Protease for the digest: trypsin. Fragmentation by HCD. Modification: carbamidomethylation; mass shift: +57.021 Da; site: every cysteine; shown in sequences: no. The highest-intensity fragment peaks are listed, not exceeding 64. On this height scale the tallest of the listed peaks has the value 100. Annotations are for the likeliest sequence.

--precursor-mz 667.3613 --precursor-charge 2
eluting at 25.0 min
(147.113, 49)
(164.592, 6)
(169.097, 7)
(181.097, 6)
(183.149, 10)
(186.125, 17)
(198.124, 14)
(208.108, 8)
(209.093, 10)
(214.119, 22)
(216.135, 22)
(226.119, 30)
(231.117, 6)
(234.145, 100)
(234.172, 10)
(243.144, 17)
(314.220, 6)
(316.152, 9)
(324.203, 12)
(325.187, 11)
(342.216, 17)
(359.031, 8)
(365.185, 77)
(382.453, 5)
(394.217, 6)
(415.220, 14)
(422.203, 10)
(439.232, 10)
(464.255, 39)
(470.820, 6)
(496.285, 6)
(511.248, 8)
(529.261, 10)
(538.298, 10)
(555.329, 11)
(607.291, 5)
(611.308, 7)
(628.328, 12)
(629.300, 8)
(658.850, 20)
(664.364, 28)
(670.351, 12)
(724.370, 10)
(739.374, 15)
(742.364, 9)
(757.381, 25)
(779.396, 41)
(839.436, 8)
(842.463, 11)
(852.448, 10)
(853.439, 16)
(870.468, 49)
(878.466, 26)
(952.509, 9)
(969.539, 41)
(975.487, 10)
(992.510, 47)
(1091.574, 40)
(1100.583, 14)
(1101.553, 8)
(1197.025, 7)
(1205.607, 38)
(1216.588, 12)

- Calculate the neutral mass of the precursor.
  Mass (neutral) 1332.708 Da, computed as (m/z − 1.00728) × 2.

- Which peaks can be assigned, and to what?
  147.113,y1 +K
234.145,y2 +S
365.185,y3 +M
464.255,y4 +V
664.364,y6 +SI
779.396,y7 +D
878.466,y8 +V
992.510,y9 +N
1091.574,y10 +V
1205.607,y11 +N
243.144,b2 +KN
342.216,b3 +V
555.329,b5 +NV
670.351,b6 +D
757.381,b7 +S
870.468,b8 +I
969.539,b9 +V
1100.583,b10 +M
216.135,y2-H2O
975.487,y9-NH3
226.119,b2-NH3
324.203,b3-H2O
325.187,b3-NH3
439.232,b4-NH3
538.298,b5-NH3
739.374,b7-H2O
852.448,b8-H2O
853.439,b8-NH3
952.509,b9-NH3
314.220,a3
658.850,p-NH3++
186.125,internal NV-CO
214.119,internal NV
231.117,internal VM
316.152,internal DSI
415.220,internal VDSI

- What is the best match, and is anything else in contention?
  KNVNVDSIVMSK
Estimated confidence: confident

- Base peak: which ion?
  The annotation at m/z 234.145 is y2, which stands for the last 2 residues (SK), charge 1+.

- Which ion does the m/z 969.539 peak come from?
  m/z 969.539, ion b9, the first 9 residues (KNVNVDSIV), charge 1+.